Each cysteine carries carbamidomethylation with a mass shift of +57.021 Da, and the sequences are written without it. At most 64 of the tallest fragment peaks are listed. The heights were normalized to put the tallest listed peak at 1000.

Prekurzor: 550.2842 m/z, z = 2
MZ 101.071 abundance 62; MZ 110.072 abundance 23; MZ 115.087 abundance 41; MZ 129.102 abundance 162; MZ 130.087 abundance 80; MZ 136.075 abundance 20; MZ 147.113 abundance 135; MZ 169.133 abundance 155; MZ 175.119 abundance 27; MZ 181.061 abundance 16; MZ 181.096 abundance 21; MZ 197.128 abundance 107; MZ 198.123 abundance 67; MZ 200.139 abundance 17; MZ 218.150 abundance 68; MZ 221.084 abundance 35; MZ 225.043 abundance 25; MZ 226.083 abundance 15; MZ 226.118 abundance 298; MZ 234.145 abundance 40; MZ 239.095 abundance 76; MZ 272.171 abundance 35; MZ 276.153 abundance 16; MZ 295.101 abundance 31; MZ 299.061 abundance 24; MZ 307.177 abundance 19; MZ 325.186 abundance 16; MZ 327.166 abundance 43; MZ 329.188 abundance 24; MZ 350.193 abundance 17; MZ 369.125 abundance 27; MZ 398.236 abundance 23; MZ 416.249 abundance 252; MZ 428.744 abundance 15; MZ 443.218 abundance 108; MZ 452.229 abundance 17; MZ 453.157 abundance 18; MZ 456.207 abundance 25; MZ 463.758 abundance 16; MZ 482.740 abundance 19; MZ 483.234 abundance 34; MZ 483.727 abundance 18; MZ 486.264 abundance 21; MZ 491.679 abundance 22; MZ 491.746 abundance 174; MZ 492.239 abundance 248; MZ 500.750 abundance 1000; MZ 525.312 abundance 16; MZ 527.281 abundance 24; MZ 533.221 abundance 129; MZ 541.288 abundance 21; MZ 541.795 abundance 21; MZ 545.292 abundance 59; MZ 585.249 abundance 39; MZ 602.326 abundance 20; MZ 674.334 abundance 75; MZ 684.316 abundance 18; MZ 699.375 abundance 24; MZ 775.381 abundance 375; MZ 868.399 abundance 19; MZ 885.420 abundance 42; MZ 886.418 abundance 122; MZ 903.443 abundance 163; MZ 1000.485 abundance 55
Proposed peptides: {"VPQTEEPTAK": "near certain"}
Precursor error: -1.7 ppm | Backbone bonds with an ion: 8 of 9 | Organism: Mus musculus | Neutral mass: 1098.554 Da
Fragment assignments: immonium Q 101.07, y1-H2O 129.10, y1-NH3 130.09, y1 147.11, a2 169.13, b2 197.13, internal PQ-CO 198.12, y2-H2O 200.14, y2 218.15, internal PQ 226.12, b3-H2O 307.18, b3 325.19, internal PQT 327.17, y4-H2O 398.24, y4 416.25, y8-H2O 2+ 443.22, y8 2+ 452.23, internal PQTE 456.21, y9-H2O 2+ 491.75, y9-NH3 2+ 492.24, y9 2+ 500.75, y5-H2O 527.28, y5 545.29, internal PQTEE 585.25, y6 674.33, b6 684.32, y7 775.38, y8-NH3 886.42, y8 903.44, y9 1000.49

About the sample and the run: Taxon: Mus musculus. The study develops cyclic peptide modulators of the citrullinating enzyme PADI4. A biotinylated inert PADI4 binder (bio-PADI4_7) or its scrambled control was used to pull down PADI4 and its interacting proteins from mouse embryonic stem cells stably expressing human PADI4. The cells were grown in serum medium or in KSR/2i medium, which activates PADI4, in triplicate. Sample conditions: strain: E14 mouse embryonic stem cells; material: cell lysate; genotype: stable expression of human PADI4; extract: cyclic peptide pull-down. The protease here was trypsin. Instrument used: Q Exactive. Fragmentation used: HCD.